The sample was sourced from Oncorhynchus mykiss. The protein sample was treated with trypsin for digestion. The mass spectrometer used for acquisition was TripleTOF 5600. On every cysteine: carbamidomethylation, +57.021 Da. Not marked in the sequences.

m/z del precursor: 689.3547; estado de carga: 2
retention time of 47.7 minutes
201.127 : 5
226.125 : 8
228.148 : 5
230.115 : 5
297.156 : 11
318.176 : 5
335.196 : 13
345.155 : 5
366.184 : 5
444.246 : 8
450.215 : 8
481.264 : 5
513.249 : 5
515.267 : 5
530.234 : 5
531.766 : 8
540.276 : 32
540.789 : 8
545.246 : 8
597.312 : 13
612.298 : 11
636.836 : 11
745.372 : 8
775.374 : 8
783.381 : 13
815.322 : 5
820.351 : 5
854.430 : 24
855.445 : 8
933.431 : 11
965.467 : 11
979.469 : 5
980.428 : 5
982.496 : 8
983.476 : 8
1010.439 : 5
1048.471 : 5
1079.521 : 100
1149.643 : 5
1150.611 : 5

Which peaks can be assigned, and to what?
internal-PQA at 297.156, y3 at 335.196, y4 at 450.215, y10-NH3 2+ at 531.766, y10 2+ at 540.276, y7 at 783.381, y8 at 854.430, y9-NH3 at 965.467, y9 at 982.496, y10 at 1079.521

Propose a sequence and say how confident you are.
- ANIPQAFSVDTSK (99%)

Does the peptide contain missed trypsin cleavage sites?
None.

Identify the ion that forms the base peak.
The ion y10 accounts for m/z 1079.521: the last 10 residues (PQAFSVDTSK), charge 1+.